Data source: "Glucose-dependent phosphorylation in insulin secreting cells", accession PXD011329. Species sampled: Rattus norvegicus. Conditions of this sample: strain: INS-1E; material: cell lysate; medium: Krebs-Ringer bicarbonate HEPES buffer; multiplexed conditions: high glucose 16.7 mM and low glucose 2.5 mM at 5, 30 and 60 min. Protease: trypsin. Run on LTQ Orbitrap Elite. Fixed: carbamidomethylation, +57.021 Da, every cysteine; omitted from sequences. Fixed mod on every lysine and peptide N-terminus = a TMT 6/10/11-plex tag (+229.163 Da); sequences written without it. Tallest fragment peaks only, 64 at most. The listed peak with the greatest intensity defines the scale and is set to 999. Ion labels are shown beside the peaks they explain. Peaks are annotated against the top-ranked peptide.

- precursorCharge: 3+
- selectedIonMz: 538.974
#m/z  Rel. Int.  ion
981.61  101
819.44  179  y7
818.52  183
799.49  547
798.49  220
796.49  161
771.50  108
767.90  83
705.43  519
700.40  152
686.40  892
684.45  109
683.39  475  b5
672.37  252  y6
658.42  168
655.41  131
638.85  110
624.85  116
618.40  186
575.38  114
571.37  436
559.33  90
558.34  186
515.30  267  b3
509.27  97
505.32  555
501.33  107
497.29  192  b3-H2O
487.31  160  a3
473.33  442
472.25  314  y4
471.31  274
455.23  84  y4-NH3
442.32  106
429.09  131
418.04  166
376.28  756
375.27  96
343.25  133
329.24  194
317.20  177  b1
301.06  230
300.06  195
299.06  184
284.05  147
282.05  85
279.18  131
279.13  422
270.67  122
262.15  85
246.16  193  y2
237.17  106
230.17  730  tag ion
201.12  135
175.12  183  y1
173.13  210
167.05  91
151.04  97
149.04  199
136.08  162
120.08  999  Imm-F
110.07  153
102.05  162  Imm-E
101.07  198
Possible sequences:
#1 SPTPALFSLPEAR [very high]
Modified residues: only the fixed ones; Chemical formula: C71[13C]4H120N17[15N]O21; Calculated mass: 1613.8980 Da; Share of listed intensity explained: 29%; Bond coverage: 8 of 12; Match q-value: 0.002; Neutral mass: 1613.900 Da; Residues whose order the peaks leave open: P2-T3, P4-A5, S8-L9, P10-E11